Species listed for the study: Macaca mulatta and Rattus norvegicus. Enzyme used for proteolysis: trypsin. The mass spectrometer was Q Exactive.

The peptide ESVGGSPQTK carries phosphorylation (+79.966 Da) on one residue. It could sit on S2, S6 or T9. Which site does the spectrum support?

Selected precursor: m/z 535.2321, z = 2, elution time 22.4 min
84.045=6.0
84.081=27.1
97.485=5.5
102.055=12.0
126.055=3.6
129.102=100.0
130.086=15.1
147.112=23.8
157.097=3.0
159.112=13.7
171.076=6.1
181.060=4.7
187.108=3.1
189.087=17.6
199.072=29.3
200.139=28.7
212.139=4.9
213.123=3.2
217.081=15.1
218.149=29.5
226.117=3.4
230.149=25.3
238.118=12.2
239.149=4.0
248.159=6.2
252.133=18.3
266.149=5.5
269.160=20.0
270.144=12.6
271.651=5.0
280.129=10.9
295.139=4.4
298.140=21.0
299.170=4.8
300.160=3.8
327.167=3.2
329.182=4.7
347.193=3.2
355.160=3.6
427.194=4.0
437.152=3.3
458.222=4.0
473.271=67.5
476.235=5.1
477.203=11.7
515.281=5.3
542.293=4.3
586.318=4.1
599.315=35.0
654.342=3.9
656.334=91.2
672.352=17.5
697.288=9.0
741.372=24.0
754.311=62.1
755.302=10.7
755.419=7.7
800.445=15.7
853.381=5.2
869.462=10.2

The ion evidence from y2 at 248.159 and y4 at 473.271 matches a modified S6 and not a modification on T9. Agreement with b2 at 217.081, y6 at 697.288 and y7 at 754.311 is found for S6 but not for S2. The modification is on S6: ESVGGS(+79.97)PQTK.

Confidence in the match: 99%
Peak assignments: 84.045 = Imm-E-H2O | 84.081 = Imm-K-NH3 | 102.055 = a1 | 129.102 = y1-H2O | 130.086 = y1-NH3 | 147.112 = y1 | 157.097 = VG internal | 159.112 = SV-CO internal | 187.108 = SV internal | 189.087 = a2 | 199.072 = b2-H2O | 217.081 = b2 | 226.117 = PQ internal | 230.149 = y2-H2O | 248.159 = y2 | 271.651 = y5-H3PO4 2+ | 298.140 = b3-H2O | 300.160 = y6-H3PO4 2+ | 327.167 = PQT internal | 355.160 = b4-H2O | 427.194 = y8 2+ | 473.271 = y4 | 542.293 = y5-H3PO4 | 599.315 = y6-H3PO4 | 656.334 = y7-H3PO4 | 697.288 = y6 | 754.311 = y7 | 853.381 = y8